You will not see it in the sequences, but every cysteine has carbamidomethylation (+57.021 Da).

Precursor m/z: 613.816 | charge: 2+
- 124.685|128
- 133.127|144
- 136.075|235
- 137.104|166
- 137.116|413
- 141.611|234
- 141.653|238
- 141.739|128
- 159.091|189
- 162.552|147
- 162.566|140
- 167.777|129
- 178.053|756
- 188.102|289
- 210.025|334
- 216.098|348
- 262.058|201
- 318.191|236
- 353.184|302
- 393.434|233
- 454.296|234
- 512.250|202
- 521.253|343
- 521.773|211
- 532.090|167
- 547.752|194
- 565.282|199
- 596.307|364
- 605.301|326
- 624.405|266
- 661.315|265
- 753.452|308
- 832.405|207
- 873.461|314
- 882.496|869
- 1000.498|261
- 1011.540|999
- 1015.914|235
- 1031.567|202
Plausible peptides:
  NTEEEGLK[Label:13C(6)15N(2)]YK[Label:13C(6)15N(2)], probability 99%
Chemical formula: C40[13C]12H83N9[15N]4O20; Matched intensity: 41%; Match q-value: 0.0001; Protein match: Bcl-2-associated transcription factor 1 (BCLAF1, Q9NYF8); Protein positions: 430-439; Protein's organism: Homo sapiens
Assignments: 136.08 = imm(Y), 137.12 = y1-H2O, 188.10 = a2, 216.10 = b2, 318.19 = y2, 454.30 = y3, 605.30 = prec-NH3^2, 624.41 = y5, 753.45 = y6, 882.50 = y7, 1011.54 = y8

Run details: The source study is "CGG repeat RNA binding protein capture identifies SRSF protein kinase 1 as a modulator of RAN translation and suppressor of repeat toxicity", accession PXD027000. Sampled organism(s): Homo sapiens. The study captures proteins bound to CGG repeat RNA inside cells to find regulators of repeat-associated non-AUG (RAN) translation in FXTAS. HEK293T cells were SILAC-labelled, with light cells expressing a PP7-tagged AUG-nLuc control RNA, medium cells a CGG100 repeat RNA and heavy cells a GGGGCC70 repeat RNA. Tagged RNAs were pulled down via FLAG-tagged PP7 coat protein under basal conditions or after thapsigargin-induced stress, in two independent experiments. Recorded for this sample: strain: HEK293T; material: cells; extract: FLAG pull-down of PP7-tagged RNA. The digest was prepared with trypsin. These are HCD spectra acquired on Orbitrap Fusion.